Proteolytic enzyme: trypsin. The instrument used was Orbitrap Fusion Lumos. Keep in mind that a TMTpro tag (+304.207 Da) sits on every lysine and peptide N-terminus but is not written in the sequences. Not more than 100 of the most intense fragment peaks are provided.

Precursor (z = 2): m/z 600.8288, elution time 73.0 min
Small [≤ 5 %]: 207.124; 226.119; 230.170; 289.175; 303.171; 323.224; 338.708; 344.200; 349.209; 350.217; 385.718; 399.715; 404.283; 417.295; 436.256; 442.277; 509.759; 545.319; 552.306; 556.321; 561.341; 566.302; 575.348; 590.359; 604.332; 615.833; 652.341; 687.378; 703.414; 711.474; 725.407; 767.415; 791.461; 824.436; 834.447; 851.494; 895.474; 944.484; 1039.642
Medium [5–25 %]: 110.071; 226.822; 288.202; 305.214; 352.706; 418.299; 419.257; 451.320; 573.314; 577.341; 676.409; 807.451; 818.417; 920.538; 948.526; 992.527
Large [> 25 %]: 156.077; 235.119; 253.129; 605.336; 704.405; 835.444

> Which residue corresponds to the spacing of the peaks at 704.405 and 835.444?
The difference is 131.039, which corresponds to methionine (M), residue mass 131.040.

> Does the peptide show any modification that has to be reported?
The answer is no.

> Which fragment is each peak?
mz,ion
156.077,y1 +H
253.129,y2 +P
419.257,b1 +N
605.336,b2 +W
704.405,b3 +V
835.444,b4 +M
948.526,b5 +I
235.119,y2-H2O
687.378,b3-NH3
818.417,b4-NH3
577.341,a2
676.409,a3
807.451,a4
920.538,a5
344.200,int VMI
110.071,imm. H
305.214,whole tag

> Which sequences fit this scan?
#1 NWVMIPH, 99%

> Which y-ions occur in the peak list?
y1 and y2.